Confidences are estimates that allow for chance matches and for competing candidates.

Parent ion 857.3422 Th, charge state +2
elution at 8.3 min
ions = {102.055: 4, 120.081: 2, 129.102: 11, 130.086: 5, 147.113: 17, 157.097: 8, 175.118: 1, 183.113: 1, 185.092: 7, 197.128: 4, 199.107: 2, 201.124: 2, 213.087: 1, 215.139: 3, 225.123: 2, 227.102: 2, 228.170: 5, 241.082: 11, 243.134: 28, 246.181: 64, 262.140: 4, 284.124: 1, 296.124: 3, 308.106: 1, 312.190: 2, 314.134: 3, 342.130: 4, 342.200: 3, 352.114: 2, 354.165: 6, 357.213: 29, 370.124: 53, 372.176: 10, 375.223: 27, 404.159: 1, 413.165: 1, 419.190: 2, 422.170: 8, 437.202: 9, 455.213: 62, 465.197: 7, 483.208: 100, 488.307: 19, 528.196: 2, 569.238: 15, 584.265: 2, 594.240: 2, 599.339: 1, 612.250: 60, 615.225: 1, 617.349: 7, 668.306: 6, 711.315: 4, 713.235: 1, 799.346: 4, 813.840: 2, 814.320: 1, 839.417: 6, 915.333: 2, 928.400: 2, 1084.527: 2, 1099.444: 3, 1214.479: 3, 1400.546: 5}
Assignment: SPEGEDGNEMVFC[Carbamidomethyl]DK
Posterior probability: 99%
Next best: none in contention
Calculated mass: 1712.6658 Da | Precursor error: +2.4 ppm | Explained intensity: 17% | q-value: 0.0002 | Stretches of unproven order: S1-P2, G4-E5, G7-E9
Peaks accounted for: 147.113: y1, 262.140: y2, 422.170: y3, 569.238: y4, 668.306: y5, 799.346: y6, 1099.444: y9, 1214.479: y10, 1400.546: y12, 185.092: b2, 314.134: b3, 615.225: b6, 915.333: b9, 129.102: y1-H2O, 130.086: y1-NH3, 404.159: y3-H2O, 296.124: b3-H2O, 157.097: a2, 102.055: immonium E, 120.081: immonium F

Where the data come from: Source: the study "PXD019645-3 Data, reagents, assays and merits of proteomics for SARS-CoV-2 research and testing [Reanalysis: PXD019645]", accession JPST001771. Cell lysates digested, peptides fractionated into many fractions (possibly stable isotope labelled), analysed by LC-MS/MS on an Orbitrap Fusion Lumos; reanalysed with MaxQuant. Experimental condition: material: cells. Digestion: trypsin. The spectra were recorded on Orbitrap Fusion Lumos.